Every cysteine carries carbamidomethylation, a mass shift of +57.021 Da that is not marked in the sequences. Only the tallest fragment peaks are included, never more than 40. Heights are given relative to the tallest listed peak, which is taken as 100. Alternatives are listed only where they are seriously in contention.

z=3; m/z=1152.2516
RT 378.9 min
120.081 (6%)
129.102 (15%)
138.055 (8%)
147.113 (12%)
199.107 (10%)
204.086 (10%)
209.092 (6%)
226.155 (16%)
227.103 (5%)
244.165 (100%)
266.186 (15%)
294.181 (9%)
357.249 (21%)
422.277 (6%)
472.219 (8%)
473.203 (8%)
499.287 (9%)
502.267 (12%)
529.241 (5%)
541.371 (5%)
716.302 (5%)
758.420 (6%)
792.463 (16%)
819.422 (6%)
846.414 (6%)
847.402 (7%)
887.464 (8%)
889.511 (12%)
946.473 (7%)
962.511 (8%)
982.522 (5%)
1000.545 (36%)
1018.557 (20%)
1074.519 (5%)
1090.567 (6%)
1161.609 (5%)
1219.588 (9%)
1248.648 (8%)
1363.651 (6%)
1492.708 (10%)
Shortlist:
- EPPPVKQELPPYNGFGLVEDSAQNCFALIPK (prob. 90%)
PTMs: only the fixed ones
Elemental formula: C158H240N38O47S
Monoisotopic mass: 3453.7279 Da
Precursor error: +1.5 ppm
Matched intensity: 77%
Backbone bonds with an ion: 12 of 30
Source protein: EF-hand domain-containing protein 1 (EFHC1, Q5JVL4)
Residues: 373-403
Annotation: imm F at 120.081, y1-H2O at 129.102, y1 at 147.113, a2 at 199.107, b2-H2O at 209.092, y2-H2O at 226.155, b2 at 227.103, y2 at 244.165, int(PPV) at 294.181, y3 at 357.249, int(PPVK) at 422.277, int(PPYN) at 472.219, int(KQEL) at 499.287, b5-H2O at 502.267, int(PPYNG) at 529.241, y5 at 541.371, b7-H2O at 758.420, b8-H2O at 887.464, y17-NH3^2 at 946.473, y8 at 962.511, b9-H2O at 1000.545, b9 at 1018.557, y9 at 1090.567, y10 at 1161.609, y11 at 1248.648, y12 at 1363.651, y13 at 1492.708

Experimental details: The specimen is from Homo sapiens. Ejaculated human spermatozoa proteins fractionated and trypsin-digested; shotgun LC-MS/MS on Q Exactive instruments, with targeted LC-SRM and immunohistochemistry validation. Sample conditions: material: ejaculated spermatozoa. Peptides were generated by digestion with trypsin. Fragmentation: HCD.